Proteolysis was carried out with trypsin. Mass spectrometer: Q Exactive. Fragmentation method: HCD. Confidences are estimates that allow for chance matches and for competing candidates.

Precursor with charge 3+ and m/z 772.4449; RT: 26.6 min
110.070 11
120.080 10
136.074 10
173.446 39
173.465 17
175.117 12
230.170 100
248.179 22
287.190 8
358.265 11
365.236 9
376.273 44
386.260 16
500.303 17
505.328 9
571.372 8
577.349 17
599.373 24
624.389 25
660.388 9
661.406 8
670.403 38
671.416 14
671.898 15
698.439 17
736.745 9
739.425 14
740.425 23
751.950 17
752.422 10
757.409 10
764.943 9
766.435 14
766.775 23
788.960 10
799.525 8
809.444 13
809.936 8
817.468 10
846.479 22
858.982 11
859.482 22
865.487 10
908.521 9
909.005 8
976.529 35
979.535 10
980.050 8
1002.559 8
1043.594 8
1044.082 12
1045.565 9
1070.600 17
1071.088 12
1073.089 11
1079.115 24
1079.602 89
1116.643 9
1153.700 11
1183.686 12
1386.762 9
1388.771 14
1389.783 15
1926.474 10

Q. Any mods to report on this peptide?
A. Yes, it is modified: a TMT 6/10/11-plex tag on the N-terminus, a TMT 6/10/11-plex tag on K11 and a TMT 6/10/11-plex tag on K15.

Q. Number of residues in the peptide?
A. A total of 15 residues.

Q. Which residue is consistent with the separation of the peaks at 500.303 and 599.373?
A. Spacing 99.070 -> valine (V), residue mass 99.068.

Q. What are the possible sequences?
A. (+229.16)-GVNVVYDSVGK(+229.16)DTFK(+229.16), 99%

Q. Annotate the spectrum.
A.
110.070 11 none
120.080 10 immonium F
136.074 10 immonium Y
173.446 39 none
173.465 17 none
175.117 12 none
230.170 100 cleaved tag
248.179 22 none
287.190 8 b1
358.265 11 a2
365.236 9 none
376.273 44 y1
386.260 16 b2
500.303 17 b3
505.328 9 none
571.372 8 a4
577.349 17 y6++
599.373 24 b4
624.389 25 y3
660.388 9 none
661.406 8 y8-H2O++
670.403 38 y8++
671.416 14 none
671.898 15 none
698.439 17 b5
736.745 9 none
739.425 14 y4
740.425 23 none
751.950 17 none
752.422 10 none
757.409 10 none
764.943 9 none
766.435 14 parent-H2O+++
766.775 23 parent-NH3+++
788.960 10 b11++
799.525 8 none
809.444 13 y10++
809.936 8 none
817.468 10 none
846.479 22 b12++
858.982 11 y11++
859.482 22 y11++ iso1
865.487 10 none
908.521 9 y12++
909.005 8 none
976.529 35 b7
979.535 10 none
980.050 8 none
1002.559 8 none
1043.594 8 none
1044.082 12 none
1045.565 9 b8-H2O
1070.600 17 none
1071.088 12 none
1073.089 11 none
1079.115 24 none
1079.602 89 none
1116.643 9 none
1153.700 11 y6
1183.686 12 none
1386.762 9 none
1388.771 14 none
1389.783 15 none
1926.474 10 none

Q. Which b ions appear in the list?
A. b1, b2, b3, b4, b5, b7, b11 and b12.

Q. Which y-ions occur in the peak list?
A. y1, y3, y4, y6, y8, y10, y11 and y12.

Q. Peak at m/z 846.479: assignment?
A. The peak at m/z 846.479 is assigned to b12++, which represents the first 12 residues (GVNVVYDSVGKD), charge 2+.

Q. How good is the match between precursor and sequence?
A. The theoretical value, m/z 772.4453, yields a relative error of -0.5 ppm.